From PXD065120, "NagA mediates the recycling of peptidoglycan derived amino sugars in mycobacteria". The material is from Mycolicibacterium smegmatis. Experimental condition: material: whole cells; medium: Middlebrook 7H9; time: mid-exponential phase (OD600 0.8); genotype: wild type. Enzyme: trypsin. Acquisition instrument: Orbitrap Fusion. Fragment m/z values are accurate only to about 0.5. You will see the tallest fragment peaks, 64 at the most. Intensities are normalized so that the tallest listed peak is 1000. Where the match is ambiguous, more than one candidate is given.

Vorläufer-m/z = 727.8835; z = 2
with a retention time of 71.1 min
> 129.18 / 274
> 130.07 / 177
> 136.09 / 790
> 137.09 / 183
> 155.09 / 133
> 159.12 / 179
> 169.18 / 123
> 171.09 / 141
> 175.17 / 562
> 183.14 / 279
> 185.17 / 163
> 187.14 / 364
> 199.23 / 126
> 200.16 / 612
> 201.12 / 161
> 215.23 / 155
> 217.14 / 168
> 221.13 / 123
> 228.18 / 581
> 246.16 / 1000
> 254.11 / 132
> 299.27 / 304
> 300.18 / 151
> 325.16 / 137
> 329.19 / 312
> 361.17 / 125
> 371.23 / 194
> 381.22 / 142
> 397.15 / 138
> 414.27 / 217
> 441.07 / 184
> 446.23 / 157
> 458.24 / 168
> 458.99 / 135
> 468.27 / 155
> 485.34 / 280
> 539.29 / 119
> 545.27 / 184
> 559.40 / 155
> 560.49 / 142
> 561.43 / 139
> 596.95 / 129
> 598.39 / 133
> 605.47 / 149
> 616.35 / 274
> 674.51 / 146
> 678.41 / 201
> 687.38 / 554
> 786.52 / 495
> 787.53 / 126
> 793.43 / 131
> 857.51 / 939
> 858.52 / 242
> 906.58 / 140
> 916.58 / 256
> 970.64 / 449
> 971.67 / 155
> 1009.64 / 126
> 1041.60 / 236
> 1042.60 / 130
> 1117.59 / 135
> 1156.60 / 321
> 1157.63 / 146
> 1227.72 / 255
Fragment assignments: y1 +R (175.17) | y2 +A (246.16) | y3 +D (361.17) | y4 +P (458.24) | y5 +S (545.27) | y6 +A (616.35) | y7 +A (687.38) | y8 +V (786.52) | y9 +A (857.51) | y10 +I (970.64) | y11 +A (1041.60) | y12 +D (1156.60) | y13 +A (1227.72) | b2 +NL (228.18) | b3 +A (299.27) | b4 +D (414.27) | b5 +A (485.34) | b6 +I (598.39) | b4-17 (397.15) | b5-17 (468.27) | a2 (200.16) | y8 isotope (787.53) | y9 isotope (858.52) | y10 isotope (971.67) | y11 isotope (1042.60) | y12 isotope (1157.63)
First choice: NLADAIAVAASPDAR
P(correct): 99%
Chemical formula: C61H103N19O22; Calculated mass: 1453.7525 Da; Error: -0.0 ppm; Backbone bonds with an ion: 13 of 14; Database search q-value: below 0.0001; Protein match: asparaginase (ansA, I7FDG6); Location: 130-144; Taxon: Mycolicibacterium smegmatis